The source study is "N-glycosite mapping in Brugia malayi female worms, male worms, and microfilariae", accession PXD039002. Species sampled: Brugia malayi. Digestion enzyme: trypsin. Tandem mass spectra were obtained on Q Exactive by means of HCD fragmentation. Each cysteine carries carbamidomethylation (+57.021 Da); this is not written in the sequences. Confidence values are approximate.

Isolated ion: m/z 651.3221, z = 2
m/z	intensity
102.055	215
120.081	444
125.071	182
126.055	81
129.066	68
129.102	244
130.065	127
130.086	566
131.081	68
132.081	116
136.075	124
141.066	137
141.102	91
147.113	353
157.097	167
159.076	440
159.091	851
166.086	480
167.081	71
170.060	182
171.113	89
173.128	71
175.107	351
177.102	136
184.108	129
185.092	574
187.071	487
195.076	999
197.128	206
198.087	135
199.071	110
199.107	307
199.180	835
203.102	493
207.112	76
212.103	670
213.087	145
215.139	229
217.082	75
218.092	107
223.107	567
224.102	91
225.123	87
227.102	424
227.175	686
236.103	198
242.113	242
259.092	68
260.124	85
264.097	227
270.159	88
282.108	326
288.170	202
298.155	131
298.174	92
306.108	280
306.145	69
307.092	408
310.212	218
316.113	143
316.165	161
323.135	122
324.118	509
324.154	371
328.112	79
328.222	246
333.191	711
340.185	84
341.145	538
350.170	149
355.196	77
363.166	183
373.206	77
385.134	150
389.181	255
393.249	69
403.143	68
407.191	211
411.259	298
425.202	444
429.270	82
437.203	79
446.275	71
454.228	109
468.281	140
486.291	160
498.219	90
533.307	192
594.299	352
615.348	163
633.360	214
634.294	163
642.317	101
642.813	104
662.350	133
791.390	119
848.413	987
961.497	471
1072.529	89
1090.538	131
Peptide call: NPEIGEESIWK
Est. probability: 99%
Modifications: none
Formula: C58H88N14O20
Calculated mass: 1300.6299 Da
Bonds covered: 10 of 10
Protein: Elongation factor Tu, mitochondrial (Bma-tufm-1, A0A4E9F3W6)
Precursor neutral mass: 1300.630 Da
Stretches of unproven order: none
Explained peaks:
- 147.113: y1
- 333.191: y2
- 446.275: y3
- 533.307: y4
- 662.350: y5
- 791.390: y6
- 848.413: y7
- 961.497: y8
- 1090.538: y9
- 594.299: y10 2+
- 212.103: b2
- 341.145: b3
- 454.228: b4
- 129.102: y1-H2O
- 130.086: y1-NH3
- 316.165: y2-NH3
- 1072.529: y9-H2O
- 195.076: b2-NH3
- 323.135: b3-H2O
- 324.118: b3-NH3
- 437.203: b4-NH3
- 184.108: a2
- 642.317: precursor-H2O 2+
- 642.813: precursor-NH3 2+
- 316.113: GEE internal
- 340.185: PEI internal
- 403.143: GEES internal
- 102.055: immonium E
- 159.091: immonium W